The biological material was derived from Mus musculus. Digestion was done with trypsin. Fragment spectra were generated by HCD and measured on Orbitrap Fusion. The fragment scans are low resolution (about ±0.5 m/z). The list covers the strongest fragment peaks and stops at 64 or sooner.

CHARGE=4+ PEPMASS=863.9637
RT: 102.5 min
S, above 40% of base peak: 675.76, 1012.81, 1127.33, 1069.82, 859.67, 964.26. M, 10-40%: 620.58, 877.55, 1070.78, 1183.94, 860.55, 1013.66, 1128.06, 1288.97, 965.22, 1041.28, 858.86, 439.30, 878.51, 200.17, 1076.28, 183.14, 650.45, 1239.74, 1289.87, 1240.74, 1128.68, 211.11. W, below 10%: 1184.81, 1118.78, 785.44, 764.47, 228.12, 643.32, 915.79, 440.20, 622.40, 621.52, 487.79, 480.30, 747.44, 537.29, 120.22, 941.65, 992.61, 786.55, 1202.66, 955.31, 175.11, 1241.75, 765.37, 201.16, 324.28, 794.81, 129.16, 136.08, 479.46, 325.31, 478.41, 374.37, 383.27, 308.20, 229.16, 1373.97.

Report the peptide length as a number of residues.
33 residues long.

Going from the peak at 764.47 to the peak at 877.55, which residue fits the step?
The residue mass of leucine or isoleucine (L/I) is 113.08, which matches the gap of 113.08.

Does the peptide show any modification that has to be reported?
No, none.

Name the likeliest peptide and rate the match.
1. QVPLGPDGLPLLDGGPPLGSFADGPLDRHYLLR - 0.99

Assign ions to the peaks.
F immonium 120.22 | Y immonium 136.08 | y1 175.11 | a2 200.17 | b2-NH3 211.11 | b2 228.12 | b3-NH3 308.20 | y3-H2O 383.27 | b9(2+) 439.30 | y10(2+) 620.58 | y17(3+) 643.32 | y18(3+) 675.76 | b8-NH3 747.44 | b8 764.47 | b8 isotope 765.37 | y15(2+) 858.86 | b9 877.55 | b9 isotope 878.51 | y16(2+) 915.79 | y17(2+) 964.26 | y18(2+) 1012.81 | y19(2+) or b22-H2O(2+) 1041.28 | y20(2+) 1069.82 | y31(3+) 1076.28 | y21(2+) 1127.33 | y22(2+) 1183.94 | y10 1239.74 | y10 isotope 1240.74 | y24(2+) 1288.97 | y26(2+) 1373.97

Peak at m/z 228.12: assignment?
The peak at m/z 228.12 belongs to b2, i.e. the first 2 residues (QV), charge 1+.